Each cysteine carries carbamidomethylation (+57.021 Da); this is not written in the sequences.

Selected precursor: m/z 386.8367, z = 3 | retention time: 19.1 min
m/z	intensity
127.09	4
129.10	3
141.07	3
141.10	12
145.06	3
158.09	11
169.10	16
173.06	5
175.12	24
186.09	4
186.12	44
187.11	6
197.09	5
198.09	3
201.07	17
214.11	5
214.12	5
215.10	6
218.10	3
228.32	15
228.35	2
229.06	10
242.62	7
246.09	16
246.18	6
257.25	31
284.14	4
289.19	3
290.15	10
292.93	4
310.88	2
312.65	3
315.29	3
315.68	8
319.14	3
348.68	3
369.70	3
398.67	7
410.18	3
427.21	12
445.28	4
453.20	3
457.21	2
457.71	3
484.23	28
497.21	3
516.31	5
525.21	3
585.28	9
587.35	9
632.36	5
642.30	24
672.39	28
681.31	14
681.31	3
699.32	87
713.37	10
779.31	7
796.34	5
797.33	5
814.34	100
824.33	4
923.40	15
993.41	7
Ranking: {"MNVDGGTGHDR": "75%", "MNVDGSAGHDR": "20%"}
More than one sequence is compatible with the scan.
Measured neutral mass: 1157.488 Da
Fragment ions, assuming the first:
int. DG-CO 145.06
y(1)-NH3 158.09
int. DG 173.06
y(1) 175.12
int. NV-CO 186.12
int. VD-CO 187.11
y(3)^2 214.11
int. NV 214.12
int. VD 215.10
a(2) 218.10
b(2)-NH3 229.06
y(4)^2 242.62
b(2) 246.09
y(5)-H2O^2 284.14
y(2) 290.15
y(6)-H2O^2 312.65
y(8)-H2O^2 398.67
y(3)-NH3 410.18
y(3) 427.21
y(9)^2 457.21
y(4) 484.23
y(5) 585.28
y(6) 642.30
y(7)-H2O 681.31
y(7) 699.32
y(8)-H2O 796.34
y(8) 814.34

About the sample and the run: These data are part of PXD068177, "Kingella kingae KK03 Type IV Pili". The sample was taken from Kingella kingae PYKK081. Recorded for this sample: strain: KK03; genotype: wild type; material: purified type IV pili; medium: chocolate agar. Proteins were subjected to digestion with trypsin. Data acquired on Orbitrap Exploris 480.